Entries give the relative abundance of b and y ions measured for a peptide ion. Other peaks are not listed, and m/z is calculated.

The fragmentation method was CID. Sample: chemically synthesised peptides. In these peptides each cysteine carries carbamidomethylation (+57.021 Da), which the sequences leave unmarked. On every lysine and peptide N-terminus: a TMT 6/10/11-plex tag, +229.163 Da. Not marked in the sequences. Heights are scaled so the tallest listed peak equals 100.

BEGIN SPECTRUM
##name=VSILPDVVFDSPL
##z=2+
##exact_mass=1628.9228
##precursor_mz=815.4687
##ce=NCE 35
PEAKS
1. m_z:1401.783, abundance:100, ion:b11
2. m_z:1052.655, abundance:90, ion:b8
3. m_z:642.439, abundance:53, ion:b4
4. m_z:578.282, abundance:52, ion:y5
5. m_z:953.587, abundance:39, ion:b7
6. m_z:988.499, abundance:39, ion:y9
7. m_z:677.350, abundance:28, ion:y6
8. m_z:529.355, abundance:22, ion:b3
9. m_z:1199.724, abundance:19, ion:b9
10. m_z:1101.583, abundance:17, ion:y10
11. m_z:1301.699, abundance:15, ion:y12
12. m_z:1314.751, abundance:15, ion:b10
13. m_z:316.187, abundance:13, ion:y3
14. m_z:329.239, abundance:11, ion:b1
15. m_z:229.155, abundance:8, ion:y2
16. m_z:431.214, abundance:5, ion:y4
17. m_z:854.518, abundance:4, ion:b6
18. m_z:416.271, abundance:3, ion:b2
19. m_z:776.419, abundance:2, ion:y7
20. m_z:1214.667, abundance:2, ion:y11
21. m_z:739.492, abundance:1, ion:b5
END SPECTRUM

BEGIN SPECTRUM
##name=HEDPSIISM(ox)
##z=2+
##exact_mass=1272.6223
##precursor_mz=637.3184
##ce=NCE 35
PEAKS
1. m_z:1021.552, abundance:100, ion:b7
2. m_z:908.468, abundance:64, ion:b6
3. m_z:253.085, abundance:46, ion:y2
4. m_z:554.795, abundance:36, ion:b8 2+
5. m_z:511.279, abundance:32, ion:b7 2+
6. m_z:611.299, abundance:29, ion:b3
7. m_z:366.169, abundance:28, ion:y3
8. m_z:454.737, abundance:26, ion:b6 2+
9. m_z:663.338, abundance:17, ion:y6
10. m_z:1108.584, abundance:14, ion:b8
11. m_z:367.229, abundance:7, ion:b1
12. m_z:795.383, abundance:7, ion:b5
13. m_z:398.195, abundance:4, ion:b5 2+
14. m_z:479.253, abundance:4, ion:y4
15. m_z:496.272, abundance:4, ion:b2
16. m_z:778.365, abundance:4, ion:y7
17. m_z:907.408, abundance:2, ion:y8
18. m_z:566.285, abundance:1, ion:y5
END SPECTRUM

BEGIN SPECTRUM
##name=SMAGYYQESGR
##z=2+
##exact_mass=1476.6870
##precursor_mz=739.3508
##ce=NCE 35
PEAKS
1. m_z:1030.459, abundance:100, ion:y9
2. m_z:576.274, abundance:75, ion:y5
3. m_z:902.400, abundance:69, ion:y7
4. m_z:959.422, abundance:66, ion:y8
5. m_z:1159.529, abundance:66, ion:b8
6. m_z:448.243, abundance:50, ion:b2
7. m_z:319.172, abundance:48, ion:y3
8. m_z:1161.499, abundance:42, ion:y10
9. m_z:519.280, abundance:40, ion:b3
10. m_z:317.202, abundance:34, ion:b1
11. m_z:1303.583, abundance:17, ion:b10
12. m_z:1246.561, abundance:9, ion:b9
13. m_z:370.172, abundance:4, ion:y6 2+
14. m_z:451.704, abundance:3, ion:y7 2+
15. m_z:232.140, abundance:2, ion:y2
16. m_z:515.733, abundance:1, ion:y9 2+
END SPECTRUM

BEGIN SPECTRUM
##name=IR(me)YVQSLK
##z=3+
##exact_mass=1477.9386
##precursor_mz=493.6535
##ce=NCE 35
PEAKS
1. m_z:376.276, abundance:100, ion:y1
2. m_z:576.392, abundance:100, ion:y3
3. m_z:288.700, abundance:61, ion:y3 2+
4. m_z:452.284, abundance:40, ion:b5 2+
5. m_z:489.360, abundance:33, ion:y2
6. m_z:704.450, abundance:27, ion:y4
7. m_z:343.254, abundance:24, ion:b1
8. m_z:257.189, abundance:18, ion:b2 2+
9. m_z:552.342, abundance:17, ion:b7 2+
10. m_z:483.795, abundance:16, ion:y6 2+
11. m_z:338.721, abundance:13, ion:b3 2+
12. m_z:388.255, abundance:13, ion:b4 2+
13. m_z:803.519, abundance:9, ion:y5
14. m_z:568.853, abundance:8, ion:y7 2+
15. m_z:1103.677, abundance:7, ion:b7
16. m_z:775.503, abundance:6, ion:b4
17. m_z:676.434, abundance:5, ion:b3
18. m_z:966.582, abundance:4, ion:y6
19. m_z:245.184, abundance:3, ion:y2 2+
20. m_z:495.800, abundance:3, ion:b6 2+
21. m_z:513.371, abundance:3, ion:b2
22. m_z:903.561, abundance:3, ion:b5
23. m_z:990.593, abundance:3, ion:b6
24. m_z:188.642, abundance:2, ion:y1 2+
25. m_z:352.729, abundance:2, ion:y4 2+
26. m_z:402.263, abundance:2, ion:y5 2+
END SPECTRUM

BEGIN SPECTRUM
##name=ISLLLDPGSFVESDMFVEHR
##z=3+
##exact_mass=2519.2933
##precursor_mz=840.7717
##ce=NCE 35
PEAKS
1. m_z:884.565, abundance:100, ion:b6
2. m_z:818.398, abundance:60, ion:y6
3. m_z:1149.499, abundance:27, ion:y9
4. m_z:769.539, abundance:24, ion:b5
5. m_z:1020.457, abundance:20, ion:y8
6. m_z:687.357, abundance:14, ion:y5
7. m_z:656.454, abundance:13, ion:b4
8. m_z:770.348, abundance:12, ion:y13 2+
9. m_z:441.220, abundance:11, ion:y3
10. m_z:540.289, abundance:10, ion:y4
11. m_z:933.425, abundance:10, ion:y7
12. m_z:698.322, abundance:8, ion:y11 2+
13. m_z:1173.598, abundance:8, ion:b19 2+
14. m_z:1248.568, abundance:8, ion:y10
15. m_z:1125.672, abundance:7, ion:b9
16. m_z:312.178, abundance:6, ion:y2
17. m_z:543.370, abundance:6, ion:b3
18. m_z:1038.640, abundance:6, ion:b8
19. m_z:741.838, abundance:5, ion:y12 2+
20. m_z:1089.530, abundance:5, ion:y19 2+
21. m_z:343.254, abundance:4, ion:b1
22. m_z:409.703, abundance:3, ion:y6 2+
23. m_z:430.286, abundance:3, ion:b2
24. m_z:510.732, abundance:3, ion:y8 2+
25. m_z:575.253, abundance:3, ion:y9 2+
26. m_z:624.788, abundance:3, ion:y10 2+
27. m_z:1272.740, abundance:3, ion:b10
28. m_z:1371.808, abundance:3, ion:b11
29. m_z:1702.910, abundance:3, ion:b14
30. m_z:344.182, abundance:2, ion:y5 2+
31. m_z:876.388, abundance:2, ion:y15 2+
32. m_z:1500.851, abundance:2, ion:b12
33. m_z:467.216, abundance:1, ion:y7 2+
34. m_z:1395.636, abundance:1, ion:y11
35. m_z:1482.668, abundance:1, ion:y12
END SPECTRUM

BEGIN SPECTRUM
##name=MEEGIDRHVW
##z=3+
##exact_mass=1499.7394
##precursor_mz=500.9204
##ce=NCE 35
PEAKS
1. m_z:648.832, abundance:100, ion:b9 2+
2. m_z:599.298, abundance:49, ion:b8 2+
3. m_z:205.097, abundance:13, ion:y1
4. m_z:441.733, abundance:11, ion:y7 2+
5. m_z:304.166, abundance:9, ion:y2
6. m_z:530.768, abundance:8, ion:b7 2+
7. m_z:676.317, abundance:7, ion:b4
8. m_z:490.253, abundance:6, ion:b2
9. m_z:619.296, abundance:6, ion:b3
10. m_z:712.353, abundance:6, ion:y5
11. m_z:904.428, abundance:5, ion:b6
12. m_z:299.166, abundance:4, ion:y4 2+
13. m_z:413.222, abundance:2, ion:y6 2+
14. m_z:356.680, abundance:1, ion:y5 2+
15. m_z:597.326, abundance:1, ion:y4
END SPECTRUM